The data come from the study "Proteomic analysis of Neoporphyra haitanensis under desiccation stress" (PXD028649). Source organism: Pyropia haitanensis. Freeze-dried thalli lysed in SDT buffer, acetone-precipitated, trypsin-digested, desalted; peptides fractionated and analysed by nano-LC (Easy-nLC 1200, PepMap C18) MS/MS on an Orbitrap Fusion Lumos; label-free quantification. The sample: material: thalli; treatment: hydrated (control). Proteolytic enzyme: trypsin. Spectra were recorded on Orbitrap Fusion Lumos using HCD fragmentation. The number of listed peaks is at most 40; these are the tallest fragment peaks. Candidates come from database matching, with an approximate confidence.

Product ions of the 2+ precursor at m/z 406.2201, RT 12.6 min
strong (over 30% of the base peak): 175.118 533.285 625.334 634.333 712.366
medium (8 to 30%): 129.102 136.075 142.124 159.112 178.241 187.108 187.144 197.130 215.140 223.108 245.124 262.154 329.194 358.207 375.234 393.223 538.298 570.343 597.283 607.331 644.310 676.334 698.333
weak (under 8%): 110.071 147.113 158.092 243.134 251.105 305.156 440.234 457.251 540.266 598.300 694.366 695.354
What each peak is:
175.118,y1 +R
262.154,y2 +S
375.234,y3 +L
538.298,y4 +Y
625.334,y5 +S
712.366,y6 +S
187.108,b2 +VS
158.092,y1-17
245.124,y2-17
358.207,y3-17
607.331,y5-18
159.112,a2
223.108,internal SY-28
251.105,internal SY
136.075,immonium Y
Possible sequences:
- VSSYLSR, probability 99%
PTMs: none
Backbone bonds with an ion: 6 of 6
Precursor neutral mass: 810.426 Da
Residues the ladder does not order: none